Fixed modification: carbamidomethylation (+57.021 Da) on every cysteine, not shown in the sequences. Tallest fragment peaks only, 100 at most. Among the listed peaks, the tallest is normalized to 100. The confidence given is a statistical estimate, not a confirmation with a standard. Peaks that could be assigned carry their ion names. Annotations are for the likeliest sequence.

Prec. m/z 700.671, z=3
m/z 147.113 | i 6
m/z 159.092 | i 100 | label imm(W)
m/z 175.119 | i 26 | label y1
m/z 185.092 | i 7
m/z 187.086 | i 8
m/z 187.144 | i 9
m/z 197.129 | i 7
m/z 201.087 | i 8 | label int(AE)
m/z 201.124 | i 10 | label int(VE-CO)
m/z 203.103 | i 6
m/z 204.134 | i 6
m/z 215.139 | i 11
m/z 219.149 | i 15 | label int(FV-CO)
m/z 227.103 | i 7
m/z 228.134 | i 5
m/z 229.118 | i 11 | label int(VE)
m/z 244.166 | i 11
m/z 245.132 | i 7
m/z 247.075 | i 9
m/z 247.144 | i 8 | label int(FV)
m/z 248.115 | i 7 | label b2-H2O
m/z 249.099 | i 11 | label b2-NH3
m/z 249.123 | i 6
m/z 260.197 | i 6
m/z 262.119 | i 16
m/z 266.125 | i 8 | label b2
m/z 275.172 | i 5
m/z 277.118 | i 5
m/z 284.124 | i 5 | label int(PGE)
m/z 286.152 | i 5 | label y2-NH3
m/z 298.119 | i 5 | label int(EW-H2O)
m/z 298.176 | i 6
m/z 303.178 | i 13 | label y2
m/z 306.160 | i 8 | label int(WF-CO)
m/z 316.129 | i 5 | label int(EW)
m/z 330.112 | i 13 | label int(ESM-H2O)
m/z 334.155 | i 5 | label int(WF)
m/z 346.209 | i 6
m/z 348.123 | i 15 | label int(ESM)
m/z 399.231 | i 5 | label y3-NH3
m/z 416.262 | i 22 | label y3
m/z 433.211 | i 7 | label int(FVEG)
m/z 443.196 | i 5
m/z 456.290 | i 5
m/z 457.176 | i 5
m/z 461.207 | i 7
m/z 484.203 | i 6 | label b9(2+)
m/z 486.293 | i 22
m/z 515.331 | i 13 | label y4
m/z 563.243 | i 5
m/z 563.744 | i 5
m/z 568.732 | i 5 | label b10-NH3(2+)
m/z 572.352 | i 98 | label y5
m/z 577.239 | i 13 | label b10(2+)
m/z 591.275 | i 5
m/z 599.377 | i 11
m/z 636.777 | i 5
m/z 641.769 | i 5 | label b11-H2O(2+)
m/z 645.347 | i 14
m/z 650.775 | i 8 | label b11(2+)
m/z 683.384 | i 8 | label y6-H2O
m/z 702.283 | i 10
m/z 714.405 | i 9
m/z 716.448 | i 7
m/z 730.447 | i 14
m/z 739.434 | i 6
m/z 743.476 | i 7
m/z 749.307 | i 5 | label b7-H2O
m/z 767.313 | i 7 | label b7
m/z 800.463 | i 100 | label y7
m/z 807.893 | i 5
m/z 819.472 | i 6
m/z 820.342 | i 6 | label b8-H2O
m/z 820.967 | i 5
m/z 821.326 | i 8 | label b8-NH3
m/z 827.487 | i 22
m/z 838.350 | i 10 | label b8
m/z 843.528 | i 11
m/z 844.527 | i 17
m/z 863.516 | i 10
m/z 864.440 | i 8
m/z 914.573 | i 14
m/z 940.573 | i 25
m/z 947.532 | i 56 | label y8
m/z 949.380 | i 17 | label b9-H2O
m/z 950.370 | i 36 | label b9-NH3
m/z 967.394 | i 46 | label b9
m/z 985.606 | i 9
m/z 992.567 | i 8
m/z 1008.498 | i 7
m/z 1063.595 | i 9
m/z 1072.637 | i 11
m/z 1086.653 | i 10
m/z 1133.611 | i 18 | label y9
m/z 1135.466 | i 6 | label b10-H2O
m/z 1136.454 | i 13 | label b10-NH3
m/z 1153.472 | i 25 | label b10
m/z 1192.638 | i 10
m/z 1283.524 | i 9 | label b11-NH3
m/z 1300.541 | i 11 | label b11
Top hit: QHPGESMAEWFVEGVLQR
Confidence: 0.99
Formula: C93H138N26O28S
Bonds covered: 11 of 17
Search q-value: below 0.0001
From protein: Zinc-carboxypeptidase (H16_A1107, Q0KCM3)
Species: Cupriavidus necator
Measured neutral mass: 2098.991 Da
Order taken from the database: Q1-H2, P3-M7, V12-E13

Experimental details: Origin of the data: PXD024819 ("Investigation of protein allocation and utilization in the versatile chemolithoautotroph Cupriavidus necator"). This sample is of Cupriavidus necator H16 origin. Conditions of this sample: strain: H16 (DSM 428); genome: GCA_000009285.2; material: whole cells; setting: chemostat steady state; medium: minimal medium, ammonium limitation (fructose carbon source); dilution rate: 0.25 per hour. Digested with trypsin. Which instrument and fragmentation? Q Exactive HF and HCD.